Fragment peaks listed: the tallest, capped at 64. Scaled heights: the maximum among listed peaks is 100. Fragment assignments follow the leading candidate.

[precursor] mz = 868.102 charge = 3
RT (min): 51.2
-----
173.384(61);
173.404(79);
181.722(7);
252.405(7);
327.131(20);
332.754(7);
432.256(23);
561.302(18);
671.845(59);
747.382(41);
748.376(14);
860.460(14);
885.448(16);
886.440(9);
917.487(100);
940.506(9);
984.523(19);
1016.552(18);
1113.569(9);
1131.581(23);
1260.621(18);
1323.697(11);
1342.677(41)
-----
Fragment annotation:
- y4, 432.256
- y5, 561.302
- y6, 747.382
- y7, 860.460
- y8, 917.487
- y9, 1016.552
- y12, 1342.677
- y12^2, 671.845
- b8, 885.448
- b9, 984.523
- b10, 1131.581
- b11, 1260.621
- y16-17^2, 886.440
- b10-18, 1113.569
- int. PND, 327.131
Proposed peptide: ILDGTQWAVFEPNDVGLWEGVTR (good, 90%)
PTMs: none
Chemical formula: C119H176N30O36
Monoisotopic mass: 2601.2864 Da
Share of listed intensity explained: 69%
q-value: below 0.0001
Precursor neutral mass: 2601.284 Da
Termini: one end was not made by the enzyme
Residues the ladder does not order: I1-A8, P12-D14, G20-R23

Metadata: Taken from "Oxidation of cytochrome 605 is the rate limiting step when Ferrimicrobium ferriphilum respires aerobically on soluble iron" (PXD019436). Taxonomy: Ferrimicrobium acidiphilum DSM 19497. Conditions of this sample: run type: fraction series; strain: DSM 19497; material: cells; fraction: basic reverse phase fraction 02. Protein cleavage by trypsin. Recorded with HCD fragmentation (instrument: Orbitrap Fusion).